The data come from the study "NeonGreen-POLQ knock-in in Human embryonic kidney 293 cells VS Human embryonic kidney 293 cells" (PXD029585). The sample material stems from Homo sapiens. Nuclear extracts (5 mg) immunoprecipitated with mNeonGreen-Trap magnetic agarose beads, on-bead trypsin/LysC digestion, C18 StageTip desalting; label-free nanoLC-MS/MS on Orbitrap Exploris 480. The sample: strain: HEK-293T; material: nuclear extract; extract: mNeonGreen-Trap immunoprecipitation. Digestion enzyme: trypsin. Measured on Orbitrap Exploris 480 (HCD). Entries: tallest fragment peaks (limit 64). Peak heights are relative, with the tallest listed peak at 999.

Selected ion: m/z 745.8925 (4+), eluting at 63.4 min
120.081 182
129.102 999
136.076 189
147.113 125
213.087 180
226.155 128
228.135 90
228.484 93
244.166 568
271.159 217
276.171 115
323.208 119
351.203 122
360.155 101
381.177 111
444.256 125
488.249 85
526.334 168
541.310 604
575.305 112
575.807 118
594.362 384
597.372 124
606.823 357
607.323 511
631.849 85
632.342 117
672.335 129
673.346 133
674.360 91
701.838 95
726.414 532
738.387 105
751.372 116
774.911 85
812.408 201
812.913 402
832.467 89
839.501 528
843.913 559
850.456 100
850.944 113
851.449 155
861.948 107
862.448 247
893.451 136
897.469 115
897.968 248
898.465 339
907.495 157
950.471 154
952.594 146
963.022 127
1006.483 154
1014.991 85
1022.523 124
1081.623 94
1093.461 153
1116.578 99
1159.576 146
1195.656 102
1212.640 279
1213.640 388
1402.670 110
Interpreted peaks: 147.113 is y1 +K; 244.166 is y2 +P; 594.362 is y6; 907.495 is y10; 1022.523 is y11 +D; 1159.576 is y12 +H; 1402.670 is y14 +NE; 701.838 is y14++; 751.372 is y15++ +V; 843.913 is y17++ +GQ; 893.451 is y18++ +V; 950.471 is y19++ +N; 1014.991 is y20++ +E; 526.334 is b5; 597.372 is b6 +A; 726.414 is b7 +E; 839.501 is b8 +L; 1081.623 is b10 +LE; 541.310 is b10++; 1195.656 is b11 +N; 129.102 is y1-H2O; 226.155 is y2-H2O; 1006.483 is y20-NH3++; 120.081 is b2-H2O++; 228.135 is internal-QV; 351.203 is internal-PGPV
Proposed peptide: KQVAVAELLENVGQVNEHDGGAQPGPVPK, very high, 99%
Mods: none | Mass error: -0.2 ppm | Share of listed intensity explained: 50% | Bonds covered: 16 of 28 | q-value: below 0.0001 | Protein: Wolframin (WFS1, O76024) | Taxon: Homo sapiens | Neutral mass: 2979.541 Da